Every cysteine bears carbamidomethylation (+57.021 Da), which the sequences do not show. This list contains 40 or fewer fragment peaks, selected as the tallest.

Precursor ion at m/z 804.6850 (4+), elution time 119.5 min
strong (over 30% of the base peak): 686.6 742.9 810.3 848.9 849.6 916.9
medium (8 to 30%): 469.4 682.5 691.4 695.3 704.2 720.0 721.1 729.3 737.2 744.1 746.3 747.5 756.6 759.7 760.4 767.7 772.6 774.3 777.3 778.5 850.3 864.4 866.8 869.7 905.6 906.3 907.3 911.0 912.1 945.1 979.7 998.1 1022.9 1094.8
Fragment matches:
m/z 469.4: b4+
m/z 686.6: y12++
m/z 720.0: y19+++
m/z 729.3: b6+
m/z 742.9: y13++
m/z 760.4: b14++
m/z 777.3: y21+++
m/z 810.3: b15++
m/z 848.9: y15++
m/z 866.8: b16++
m/z 905.6: y16++
m/z 916.9: y25+++
m/z 1022.9: y18++
Rank 1: ILELPYASGDLSM(+15.99)LVLLPDEVSGLERIEK
Match probability: 0.90
PTMs: oxidation on M13 | Molecular formula: C144H239N33O47S | Calculated mass: 3214.7047 Da | Error: +1.9 ppm | Intensity explained: 53% | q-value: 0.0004 | Observed mass: 3214.711 Da | Order taken from the database: I1-L4, P5-Y6, A7-S8, G9-D10, S12-M13, P18-K29

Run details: The sample was prepared from Gallus gallus. Sample conditions: strain: Lohmann Tradition laying hens; material: egg vitelline membrane; time: 0 days (freshly laid); treatment: none (freshly laid). Proteolytic enzyme: trypsin. Note that the instrument was LTQ Orbitrap Velos. MS2 resolution: low (0.5 m/z tolerance).